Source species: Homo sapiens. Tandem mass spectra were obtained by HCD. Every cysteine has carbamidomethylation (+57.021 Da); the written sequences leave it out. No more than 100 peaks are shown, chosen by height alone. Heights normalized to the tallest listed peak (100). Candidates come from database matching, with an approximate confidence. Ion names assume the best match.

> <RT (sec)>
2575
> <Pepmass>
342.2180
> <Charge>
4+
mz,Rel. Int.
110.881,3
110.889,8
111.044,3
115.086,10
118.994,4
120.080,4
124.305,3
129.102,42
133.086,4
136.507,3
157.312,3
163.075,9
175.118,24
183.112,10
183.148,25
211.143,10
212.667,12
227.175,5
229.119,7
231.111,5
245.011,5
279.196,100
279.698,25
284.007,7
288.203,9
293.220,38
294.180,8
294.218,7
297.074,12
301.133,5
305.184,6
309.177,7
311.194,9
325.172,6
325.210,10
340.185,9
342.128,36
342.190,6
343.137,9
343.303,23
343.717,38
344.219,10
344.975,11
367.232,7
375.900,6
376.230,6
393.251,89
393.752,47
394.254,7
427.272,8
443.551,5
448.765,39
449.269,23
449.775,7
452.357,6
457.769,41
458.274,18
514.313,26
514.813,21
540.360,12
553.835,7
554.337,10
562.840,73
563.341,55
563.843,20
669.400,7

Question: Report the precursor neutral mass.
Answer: Neutral mass: 1364.843 Da; formula: (m/z − 1.00728) × 4.

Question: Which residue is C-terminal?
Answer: Leucine or isoleucine, written L/I.

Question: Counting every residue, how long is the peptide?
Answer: The peptide is 11 residues long.

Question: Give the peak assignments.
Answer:
y(2)	288.203
y(4)++	279.196
y(6)++	393.251
y(7)++	457.769
y(8)++	514.313
y(9)++	562.840
y(3)-NH3	427.272
y(4)-NH3	540.360
y(5)-NH3	669.400
y(7)-H2O++	448.765
y(9)-H2O++	553.835
int PL-CO	183.148
int PL	211.143
int EV	229.119
int PLE	340.185
y(4)++ iso1	279.698
y(6)++ iso1	393.752
y(6)++ iso2	394.254
y(7)-H2O++ iso1	449.269
y(7)-H2O++ iso2	449.775
y(7)++ iso1	458.274
y(8)++ iso1	514.813
y(9)++ iso1	563.341
y(9)++ iso2	563.843

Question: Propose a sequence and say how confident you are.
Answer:
#1 LKPLEVELRRL (confidence 99%)

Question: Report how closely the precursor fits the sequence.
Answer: The computed m/z is 342.2199; the error is therefore -5.5 ppm.

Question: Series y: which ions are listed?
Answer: y2, y4, y6, y7, y8 and y9.

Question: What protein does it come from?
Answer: Transmembrane emp24 domain-containing protein 10 (TMED10, P49755), residues 144 to 154.

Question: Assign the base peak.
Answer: The peak at m/z 279.196 is y(4)++: the last 4 residues (LRRL), charge 2+.